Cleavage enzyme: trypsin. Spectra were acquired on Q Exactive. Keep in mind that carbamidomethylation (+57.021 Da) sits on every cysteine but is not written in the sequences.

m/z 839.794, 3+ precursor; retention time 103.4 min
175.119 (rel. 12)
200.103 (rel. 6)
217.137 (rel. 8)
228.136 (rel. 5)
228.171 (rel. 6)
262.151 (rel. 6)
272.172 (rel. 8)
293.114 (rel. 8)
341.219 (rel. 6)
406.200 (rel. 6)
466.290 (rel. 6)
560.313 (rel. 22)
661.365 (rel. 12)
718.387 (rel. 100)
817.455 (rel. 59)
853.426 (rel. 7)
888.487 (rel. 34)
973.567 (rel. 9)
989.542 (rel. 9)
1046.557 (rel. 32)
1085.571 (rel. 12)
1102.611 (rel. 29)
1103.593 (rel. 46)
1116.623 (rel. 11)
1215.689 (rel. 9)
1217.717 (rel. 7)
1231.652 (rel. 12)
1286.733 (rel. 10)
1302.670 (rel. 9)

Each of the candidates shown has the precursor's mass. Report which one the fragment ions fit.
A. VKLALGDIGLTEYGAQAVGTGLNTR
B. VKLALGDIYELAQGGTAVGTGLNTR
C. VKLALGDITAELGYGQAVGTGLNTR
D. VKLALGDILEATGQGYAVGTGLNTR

Option: B; peptide: VKLALGDIYELAQGGTAVGTGLNTR. The b and y ion matches total 7 for A, 16 for B, 7 for C and 7 for D.

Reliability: 0.99
Assignments: y7 718.387; y8 817.455; y12 1103.593; y9 888.487; y11 1046.557; b10 1102.611; y5 560.313; y1 175.119; b10-NH3 1085.571; y6 661.365; y13 1231.652; b12 1286.733; y14 1302.670; y10 989.542; b11 1215.689; b9 973.567; int(YE) 293.114; int(AQ) 200.103; int(IYE) 406.200; b2 228.171; int(LN) 228.136